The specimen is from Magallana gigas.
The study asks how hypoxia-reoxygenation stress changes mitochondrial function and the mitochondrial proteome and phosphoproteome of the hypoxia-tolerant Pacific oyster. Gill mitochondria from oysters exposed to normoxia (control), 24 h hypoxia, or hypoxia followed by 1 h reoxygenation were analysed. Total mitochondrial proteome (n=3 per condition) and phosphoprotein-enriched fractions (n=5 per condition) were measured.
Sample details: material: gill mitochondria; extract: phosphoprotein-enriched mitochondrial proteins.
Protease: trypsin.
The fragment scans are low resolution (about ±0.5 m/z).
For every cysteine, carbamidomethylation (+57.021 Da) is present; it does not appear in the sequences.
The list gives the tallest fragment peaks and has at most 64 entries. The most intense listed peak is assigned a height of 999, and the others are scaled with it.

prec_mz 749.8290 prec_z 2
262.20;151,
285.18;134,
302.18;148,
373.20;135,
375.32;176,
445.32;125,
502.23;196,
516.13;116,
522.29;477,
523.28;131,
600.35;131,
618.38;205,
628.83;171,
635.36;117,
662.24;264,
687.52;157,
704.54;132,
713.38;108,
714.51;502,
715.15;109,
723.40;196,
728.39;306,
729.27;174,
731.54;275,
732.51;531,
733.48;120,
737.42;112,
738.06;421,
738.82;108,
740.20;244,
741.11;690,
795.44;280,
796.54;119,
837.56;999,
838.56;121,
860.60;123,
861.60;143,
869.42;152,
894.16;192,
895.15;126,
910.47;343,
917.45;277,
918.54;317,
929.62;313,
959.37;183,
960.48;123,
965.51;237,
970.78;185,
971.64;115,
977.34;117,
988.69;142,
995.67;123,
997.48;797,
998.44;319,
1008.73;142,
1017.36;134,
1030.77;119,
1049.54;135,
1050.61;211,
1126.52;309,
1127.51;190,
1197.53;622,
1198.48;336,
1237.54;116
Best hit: WDAESDCIFLDK [high]
Mass error: -0.8 ppm; Matched intensity: 42%
Ion assignments:
262.20;151 [y2],
285.18;134 [?],
302.18;148 [b2],
373.20;135 [b3],
375.32;176 [y3],
445.32;125 [?],
502.23;196 [b4],
516.13;116 [?],
522.29;477 [y4],
523.28;131 [y4 isotope],
600.35;131 [?],
618.38;205 [y5-NH3],
628.83;171 [?],
635.36;117 [y5],
662.24;264 [?],
687.52;157 [?],
704.54;132 [?],
713.38;108 [?],
714.51;502 [?],
715.15;109 [?],
723.40;196 [?],
728.39;306 [?],
729.27;174 [?],
731.54;275 [?],
732.51;531 [?],
733.48;120 [?],
737.42;112 [?],
738.06;421 [?],
738.82;108 [?],
740.20;244 [?],
741.11;690 [precursor-H2O++],
795.44;280 [y6],
796.54;119 [y6 isotope],
837.56;999 [?],
838.56;121 [?],
860.60;123 [?],
861.60;143 [?],
869.42;152 [?],
894.16;192 [?],
895.15;126 [?],
910.47;343 [y7],
917.45;277 [?],
918.54;317 [?],
929.62;313 [?],
959.37;183 [b8-H2O],
960.48;123 [b8-H2O isotope],
965.51;237 [?],
970.78;185 [?],
971.64;115 [?],
977.34;117 [b8],
988.69;142 [?],
995.67;123 [?],
997.48;797 [y8],
998.44;319 [y8 isotope],
1008.73;142 [?],
1017.36;134 [?],
1030.77;119 [?],
1049.54;135 [?],
1050.61;211 [?],
1126.52;309 [y9],
1127.51;190 [y9 isotope],
1197.53;622 [y10],
1198.48;336 [y10 isotope],
1237.54;116 [b10]